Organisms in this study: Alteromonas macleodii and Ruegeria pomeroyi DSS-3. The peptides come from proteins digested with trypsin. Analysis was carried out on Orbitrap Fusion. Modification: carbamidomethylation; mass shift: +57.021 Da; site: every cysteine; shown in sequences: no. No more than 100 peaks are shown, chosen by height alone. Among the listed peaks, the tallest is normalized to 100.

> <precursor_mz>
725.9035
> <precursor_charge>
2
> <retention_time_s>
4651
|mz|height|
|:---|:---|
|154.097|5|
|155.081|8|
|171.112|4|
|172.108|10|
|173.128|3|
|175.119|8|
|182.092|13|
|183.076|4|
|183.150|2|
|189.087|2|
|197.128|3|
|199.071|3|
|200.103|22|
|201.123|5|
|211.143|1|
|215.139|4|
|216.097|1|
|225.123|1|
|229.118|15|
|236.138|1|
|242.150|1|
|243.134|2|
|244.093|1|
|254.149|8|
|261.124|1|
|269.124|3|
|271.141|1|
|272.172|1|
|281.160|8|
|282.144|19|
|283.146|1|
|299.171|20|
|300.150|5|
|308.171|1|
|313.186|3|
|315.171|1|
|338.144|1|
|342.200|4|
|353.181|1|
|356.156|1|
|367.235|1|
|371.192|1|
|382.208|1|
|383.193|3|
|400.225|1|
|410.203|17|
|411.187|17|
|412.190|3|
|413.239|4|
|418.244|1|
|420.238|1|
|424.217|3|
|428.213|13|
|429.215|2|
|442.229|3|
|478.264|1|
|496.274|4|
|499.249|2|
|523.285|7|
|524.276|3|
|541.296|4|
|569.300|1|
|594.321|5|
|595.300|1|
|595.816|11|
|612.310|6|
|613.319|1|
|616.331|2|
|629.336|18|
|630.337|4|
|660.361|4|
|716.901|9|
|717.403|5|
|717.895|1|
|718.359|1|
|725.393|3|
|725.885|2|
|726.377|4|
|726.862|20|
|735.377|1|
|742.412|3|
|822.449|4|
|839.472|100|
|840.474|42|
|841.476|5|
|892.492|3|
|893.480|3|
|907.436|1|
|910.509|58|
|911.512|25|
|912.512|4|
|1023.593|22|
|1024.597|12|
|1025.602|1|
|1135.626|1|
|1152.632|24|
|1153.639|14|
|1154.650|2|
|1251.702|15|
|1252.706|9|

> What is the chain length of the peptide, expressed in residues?
Residue count: 14.

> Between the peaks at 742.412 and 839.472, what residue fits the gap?
Observed difference: 97.060. Matching residue: proline (P). Residue mass: 97.053.

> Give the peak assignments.
175.119,y1
418.244,y4
629.336,y6
742.412,y7
839.472,y8
420.238,y8++
910.509,y9
1023.593,y10
1152.632,y11
1251.702,y12
200.103,b2
299.171,b3
428.213,b4
541.296,b5
400.225,y4-H2O
612.310,y6-NH3
822.449,y8-NH3
892.492,y9-H2O
893.480,y9-NH3
182.092,b2-H2O
183.076,b2-NH3
281.160,b3-H2O
282.144,b3-NH3
410.203,b4-H2O
411.187,b4-NH3
523.285,b5-H2O
524.276,b5-NH3
594.321,b6-H2O
172.108,a2
716.901,p-H2O++
171.112,int. AV
183.150,int. PL-CO
201.123,int. VE-CO
211.143,int. PL
215.139,int. EI-CO
225.123,int. EI-H2O
229.118,int. VE
243.134,int. EI
269.124,int. PNG
342.200,int. VEI
356.156,int. PNGS
382.208,int. LPNG
413.239,int. AVEI
283.146,b3-NH3 M+1
412.190,b4-NH3 M+1
429.215,b4 M+1
613.319,y6-NH3 M+1
630.337,y6 M+1
717.403,p-H2O++ M+1
840.474,y8 M+1
841.476,y8 M+2
911.512,y9 M+1
912.512,y9 M+2
1024.597,y10 M+1
1025.602,y10 M+2
1153.639,y11 M+1
1154.650,y11 M+2
1252.706,y12 M+1

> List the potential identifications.
QAVEIAPLPNGSVR, confident

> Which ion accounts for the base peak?
The peak at m/z 839.472 comes from y8, that is, the last 8 residues (PLPNGSVR), charge 1+.

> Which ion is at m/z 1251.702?
The identity of the m/z 1251.702 peak is y12: the last 12 residues (VEIAPLPNGSVR), charge 1+.

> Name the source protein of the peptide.
Efflux transporter, RND family, MFP subunit (SPO0920, Q5LUY2, Ruegeria pomeroyi), residues 287 to 300.